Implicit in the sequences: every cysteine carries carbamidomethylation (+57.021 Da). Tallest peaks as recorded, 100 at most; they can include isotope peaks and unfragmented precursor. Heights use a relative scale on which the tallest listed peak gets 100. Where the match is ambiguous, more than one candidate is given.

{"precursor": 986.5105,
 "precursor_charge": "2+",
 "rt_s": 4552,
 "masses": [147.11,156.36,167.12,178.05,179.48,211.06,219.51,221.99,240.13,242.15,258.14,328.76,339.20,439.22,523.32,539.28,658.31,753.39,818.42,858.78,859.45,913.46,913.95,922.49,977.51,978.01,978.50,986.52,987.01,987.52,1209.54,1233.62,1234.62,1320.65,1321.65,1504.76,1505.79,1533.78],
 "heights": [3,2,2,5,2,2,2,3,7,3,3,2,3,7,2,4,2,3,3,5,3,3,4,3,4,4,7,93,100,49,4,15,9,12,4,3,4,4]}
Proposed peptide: [-17.0265]-QKVEALSPGDRQQIYEK 0.99
Modifications: cyclisation to pyroglutamate on the N-terminus
Calculated monoisotopic mass: 1971.0062 Da
Precursor error: +0.1 ppm
Intensity explained: 26%
Cleavages seen: 8 of 16
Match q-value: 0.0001
Species: Homo sapiens
Residues whose order the peaks leave open: Q1-K2, P8-I14, Y15-E16
Marked peaks:
y(1) 147.11
b(2) 240.13
internal-QI 242.15
y(2)-H2O 258.14
b(3) 339.20
y(3) 439.22
b(5) 539.28
b(16)^2 913.46
y(16)-NH3^2 922.49
parent-H2O^2 977.51
parent-H2O^2 isotope 978.01
parent-H2O^2 2nd isotope 978.50
y(10) 1233.62
y(10) isotope 1234.62
y(11) 1320.65
y(11) isotope 1321.65
y(13) 1504.76
b(14) 1533.78

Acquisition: The study covers Homo sapiens and Mus musculus. The peptides come from proteins digested with trypsin. The instrument used was Q Exactive.